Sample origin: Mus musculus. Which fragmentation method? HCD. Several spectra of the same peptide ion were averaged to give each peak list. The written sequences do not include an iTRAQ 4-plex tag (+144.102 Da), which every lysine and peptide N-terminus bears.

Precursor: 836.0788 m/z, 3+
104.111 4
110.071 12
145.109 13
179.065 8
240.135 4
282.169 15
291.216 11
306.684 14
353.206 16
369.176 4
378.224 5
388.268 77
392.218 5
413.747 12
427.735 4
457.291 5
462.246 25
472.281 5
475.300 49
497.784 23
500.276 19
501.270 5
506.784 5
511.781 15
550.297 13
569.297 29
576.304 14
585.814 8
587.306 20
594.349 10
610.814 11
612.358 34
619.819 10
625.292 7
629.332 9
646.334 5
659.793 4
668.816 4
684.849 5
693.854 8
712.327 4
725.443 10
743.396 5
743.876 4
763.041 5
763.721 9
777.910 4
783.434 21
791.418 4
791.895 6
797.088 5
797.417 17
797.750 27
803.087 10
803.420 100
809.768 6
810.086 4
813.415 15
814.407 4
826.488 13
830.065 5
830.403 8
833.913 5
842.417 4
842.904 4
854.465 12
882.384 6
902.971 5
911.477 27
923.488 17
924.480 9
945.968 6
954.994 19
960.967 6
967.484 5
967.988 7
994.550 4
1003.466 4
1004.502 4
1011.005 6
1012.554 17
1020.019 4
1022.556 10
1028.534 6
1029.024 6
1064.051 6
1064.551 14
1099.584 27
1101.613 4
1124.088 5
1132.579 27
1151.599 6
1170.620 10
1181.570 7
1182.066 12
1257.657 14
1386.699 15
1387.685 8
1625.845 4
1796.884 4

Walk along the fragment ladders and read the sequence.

With m/z 836.0788 and charge 3+, the precursor has a neutral mass of 2505.215 Da.

The y series is read from the C-terminus and starts from water plus a proton (19.018):
y1 291.216: +272.198 = K(+144.10)
y2 388.268: +97.052 = P
y3 475.300: +87.032 = S
y4 612.358: +137.058 = H
y5 725.443: +113.085 = L/I
y6 826.488: +101.045 = T
y ion 1012.554: +186.066 = maybe W, or A + D, or E + G; order not shown
y ion 1099.584: +87.030 = S
y ion 1170.620: +71.036 = A
y ion 1257.657: +87.037 = S
y ion 1386.699: +129.042 = E
Subtract the last y ion from the whole peptide (MH+): 1119.52 = an unassigned stretch

b ions: N-terminus first, starting mass one proton (1.007):
b1 282.169: +281.162 = H with the terminal +144.10
b2 353.206: +71.037 = A
b3 500.276: +147.070 = F
b4 587.306: +87.030 = S
b6 783.434: +196.128 = maybe P + V; order not shown
b7 854.465: +71.031 = A

The complement of y 1386.699 lies 266.07 from b 854.465: maybe C + Y; order not shown

These steps get as far as HAFS<196.128>A<266.07>ESAS<186.066>TLHSPK, leaving the gaps open. L stands for leucine or isoleucine, which have the same mass.

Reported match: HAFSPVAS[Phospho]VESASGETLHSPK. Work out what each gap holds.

196.128 = PV (calculated 196.121)
266.07 = S[Phospho]V (calculated 266.067)
186.066 = GE (calculated 186.064)
Total: 2505.214 Da calculated, 2505.215 Da from the precursor.

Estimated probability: 99%
Annotated peaks:
parent-H3PO4^3 803.420
y(2) 388.268
y(3) 475.300
y(4) 612.358
b(4)-H2O 569.297
y(9) 1099.584
y(17)-H3PO4^2 911.477
b(8)-H3PO4^2 462.246
b(6) 783.434
b(4) 587.306
b(3) 500.276
y(18)-H3PO4^2 954.994
b(8)-H3PO4 923.488
y(8) 1012.554
b(2) 353.206
b(1) 282.169
y(15)-H3PO4^2 813.415
b(9)-H3PO4^2 511.781
y(12) 1386.699
y(20)-H3PO4^2 M+1 1064.551
y(4)^2 306.684
b(10)-H3PO4^2 576.304
y(11) 1257.657
tag ion 145.109
y(6) 826.488
y(9)^2 550.297
b(7) 854.465
y(6)^2 413.747
imm H 110.071
y(1) 291.216
y(10) 1170.620
y(5) 725.443
b(9)-H3PO4 1022.556
b(11)-H3PO4^2 619.819
y(4)-H2O 594.349
y(11)^2 629.332
b(8)-H3PO4 M+1 924.480
parent-NH3^3 830.403
y(10)^2 585.814
y(12) M+1 1387.685
y(12)^2 693.854
b(18)-H3PO4^2 M+1 967.988
b(10)^2 625.292
y(20)-H3PO4^2 1064.051
y(19)-H3PO4^2 1028.534
b(10)-H3PO4 1151.599
b(19)-H3PO4^2 1011.005
b(16)-H2O^2 882.384
y(19)-H3PO4^2 M+1 1029.024
y(3)-H2O 457.291
y(12)-H2O^2 684.849
y(8)^2 506.784
b(6)^2 392.218
b(18)-H3PO4^2 967.484
a(3) 472.281
b(7)^2 427.735
b(17)-H3PO4 1796.884
y(8)-H2O 994.550
b(16)-H3PO4^2 842.417